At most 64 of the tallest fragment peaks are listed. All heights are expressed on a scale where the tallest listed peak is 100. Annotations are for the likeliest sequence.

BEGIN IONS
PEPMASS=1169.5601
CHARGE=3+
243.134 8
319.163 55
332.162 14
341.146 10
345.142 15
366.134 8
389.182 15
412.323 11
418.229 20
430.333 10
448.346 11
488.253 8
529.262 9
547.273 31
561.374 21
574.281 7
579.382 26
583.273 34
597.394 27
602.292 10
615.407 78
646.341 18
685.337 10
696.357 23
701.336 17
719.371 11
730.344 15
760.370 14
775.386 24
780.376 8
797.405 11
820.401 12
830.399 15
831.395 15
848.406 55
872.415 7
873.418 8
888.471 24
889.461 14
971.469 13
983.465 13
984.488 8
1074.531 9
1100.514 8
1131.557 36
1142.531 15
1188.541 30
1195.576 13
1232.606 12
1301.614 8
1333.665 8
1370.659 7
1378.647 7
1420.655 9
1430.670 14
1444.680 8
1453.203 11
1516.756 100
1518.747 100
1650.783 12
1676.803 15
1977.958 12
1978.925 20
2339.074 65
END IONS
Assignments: no assignments
First choice: no confident match
Precursor neutral mass: 3505.658 Da

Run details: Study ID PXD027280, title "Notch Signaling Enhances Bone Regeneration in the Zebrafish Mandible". Species of origin: Danio rerio. Conditions of this sample: material: regenerating mandible tissue. The digest was prepared with trypsin. MS/MS acquired on Q Exactive HF. Fragment m/z values are singly charged equivalents where a charge could be assigned, and as recorded otherwise.